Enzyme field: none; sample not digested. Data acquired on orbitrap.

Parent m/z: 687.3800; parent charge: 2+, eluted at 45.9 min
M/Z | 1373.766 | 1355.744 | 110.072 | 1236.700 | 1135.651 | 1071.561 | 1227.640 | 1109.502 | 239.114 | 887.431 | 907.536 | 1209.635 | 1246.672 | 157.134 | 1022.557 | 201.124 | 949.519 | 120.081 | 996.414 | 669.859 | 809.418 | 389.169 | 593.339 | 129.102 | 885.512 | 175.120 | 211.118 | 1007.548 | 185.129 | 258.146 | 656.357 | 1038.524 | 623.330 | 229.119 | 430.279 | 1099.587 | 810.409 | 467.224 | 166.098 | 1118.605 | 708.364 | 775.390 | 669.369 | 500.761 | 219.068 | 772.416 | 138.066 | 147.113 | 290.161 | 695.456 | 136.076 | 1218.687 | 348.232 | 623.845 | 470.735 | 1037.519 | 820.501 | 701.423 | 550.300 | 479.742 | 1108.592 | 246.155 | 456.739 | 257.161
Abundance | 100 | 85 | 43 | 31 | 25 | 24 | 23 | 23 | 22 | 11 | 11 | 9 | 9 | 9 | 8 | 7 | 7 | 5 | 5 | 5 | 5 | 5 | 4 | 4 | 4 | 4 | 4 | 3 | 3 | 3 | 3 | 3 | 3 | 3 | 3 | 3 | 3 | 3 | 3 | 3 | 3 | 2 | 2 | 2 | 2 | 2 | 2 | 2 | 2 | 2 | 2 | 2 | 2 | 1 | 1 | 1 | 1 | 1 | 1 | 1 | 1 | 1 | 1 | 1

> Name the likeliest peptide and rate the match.
HTLDSYRILQK (high, 99%)

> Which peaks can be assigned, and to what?
110.072 immonium H, 129.102 y1-H2O, 136.076 immonium Y, 147.113 y1, 211.118 a2, 239.114 b2, 257.161 y2-H2O, 258.146 y2-NH3, 467.224 b4, 550.300 b9++, 820.501 y6, 907.536 y7, 1022.557 y8, 1099.587 b9, 1118.605 y9-NH3, 1135.651 y9, 1209.635 b10-H2O, 1218.687 y10-H2O, 1227.640 b10, 1236.700 y10

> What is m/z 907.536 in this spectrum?
For m/z 907.536, the assignment is y7: the last 7 residues (SYRILQK), charge 1+.

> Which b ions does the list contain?
b2, b4, b9 and b10.